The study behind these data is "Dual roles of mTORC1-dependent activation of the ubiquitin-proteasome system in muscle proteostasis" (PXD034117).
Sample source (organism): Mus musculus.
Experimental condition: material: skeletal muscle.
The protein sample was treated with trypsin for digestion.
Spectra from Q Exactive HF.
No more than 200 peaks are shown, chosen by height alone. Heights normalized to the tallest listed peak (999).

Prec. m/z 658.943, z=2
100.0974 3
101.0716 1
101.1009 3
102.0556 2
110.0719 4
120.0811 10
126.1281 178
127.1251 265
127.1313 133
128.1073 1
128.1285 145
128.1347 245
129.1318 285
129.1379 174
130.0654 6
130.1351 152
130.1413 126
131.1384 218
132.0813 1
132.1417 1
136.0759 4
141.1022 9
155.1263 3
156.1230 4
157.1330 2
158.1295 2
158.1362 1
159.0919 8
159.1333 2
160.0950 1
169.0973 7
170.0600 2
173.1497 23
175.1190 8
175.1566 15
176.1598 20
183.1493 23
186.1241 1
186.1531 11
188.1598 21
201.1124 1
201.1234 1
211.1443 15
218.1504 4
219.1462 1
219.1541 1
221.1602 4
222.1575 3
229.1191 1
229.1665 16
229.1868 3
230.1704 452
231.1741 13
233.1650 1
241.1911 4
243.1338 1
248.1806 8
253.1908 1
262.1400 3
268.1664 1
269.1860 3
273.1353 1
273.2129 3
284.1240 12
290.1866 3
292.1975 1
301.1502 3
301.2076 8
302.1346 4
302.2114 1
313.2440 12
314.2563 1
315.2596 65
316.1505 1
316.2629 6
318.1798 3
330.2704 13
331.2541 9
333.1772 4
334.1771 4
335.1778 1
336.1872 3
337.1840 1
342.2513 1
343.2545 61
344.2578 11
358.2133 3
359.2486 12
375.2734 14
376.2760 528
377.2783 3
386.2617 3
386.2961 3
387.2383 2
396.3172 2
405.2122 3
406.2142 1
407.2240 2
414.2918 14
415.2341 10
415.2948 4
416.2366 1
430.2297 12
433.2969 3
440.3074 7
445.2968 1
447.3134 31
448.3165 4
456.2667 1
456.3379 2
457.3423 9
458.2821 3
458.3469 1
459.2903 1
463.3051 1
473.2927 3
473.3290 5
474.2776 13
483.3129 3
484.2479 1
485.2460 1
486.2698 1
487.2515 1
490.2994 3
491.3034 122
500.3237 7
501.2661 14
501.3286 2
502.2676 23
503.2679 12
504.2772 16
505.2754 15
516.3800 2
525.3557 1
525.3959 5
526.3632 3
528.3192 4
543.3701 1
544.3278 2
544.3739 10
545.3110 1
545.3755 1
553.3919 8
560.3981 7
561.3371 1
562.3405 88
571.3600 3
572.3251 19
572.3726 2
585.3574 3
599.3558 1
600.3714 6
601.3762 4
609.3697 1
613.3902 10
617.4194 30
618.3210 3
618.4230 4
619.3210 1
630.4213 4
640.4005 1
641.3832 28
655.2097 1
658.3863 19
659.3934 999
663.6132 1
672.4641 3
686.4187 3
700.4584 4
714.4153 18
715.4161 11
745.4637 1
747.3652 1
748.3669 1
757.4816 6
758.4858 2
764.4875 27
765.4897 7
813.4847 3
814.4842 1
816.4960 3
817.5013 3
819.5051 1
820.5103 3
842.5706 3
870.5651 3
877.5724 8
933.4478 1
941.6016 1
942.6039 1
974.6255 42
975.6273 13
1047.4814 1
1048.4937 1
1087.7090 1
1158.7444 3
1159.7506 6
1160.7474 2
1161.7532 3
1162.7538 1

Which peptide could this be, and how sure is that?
{"[+229.1629]-LPLFGLAK[+229.1629]": "confident"}

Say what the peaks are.
376.28 y1 +K[+229.1629]
447.31 y2 +A
560.40 y3 +L
617.42 y4 +G
764.49 y5 +F
877.57 y6 +L
974.63 y7 +P
343.25 b1 +[+229.1629]-L
440.31 b2 +P
553.39 b3 +L
700.46 b4 +F
757.48 b5 +G
870.57 b6 +L
941.60 b7 +A
359.25 y1-NH3
543.37 y3-NH3
315.26 a1
525.40 a3
672.46 a4
842.57 a6
183.15 internal PL-CO
211.14 internal PL
318.18 internal LFG
358.21 internal PLF
415.23 internal PLFG
528.32 internal PLFGL
599.36 internal PLFGLA
120.08 Imm-F
230.17 tag ion
126.13 tag reporter
127.13 tag reporter
127.13 tag reporter
128.13 tag reporter
128.13 tag reporter
129.13 tag reporter
129.14 tag reporter
130.14 tag reporter
130.14 tag reporter
131.14 tag reporter
132.14 tag reporter+i
231.17 tag ion+i
316.26 a1+i
344.26 b1+i
377.28 y1+i
416.24 internal PLFG+i
448.32 y2+i
618.42 y4+i
758.49 b5+i
765.49 y5+i
942.60 b7+i
975.63 y7+i
Apparently also in the isolation window: [+229.1629]-AIWNVINWENVTER (3+), giving y1 175.12, y3 405.21, b2 414.29, y4 504.28, b3 600.37, y5 618.32, b4 714.42, y6 747.37, b5 813.48, y7 933.45, y8 1047.48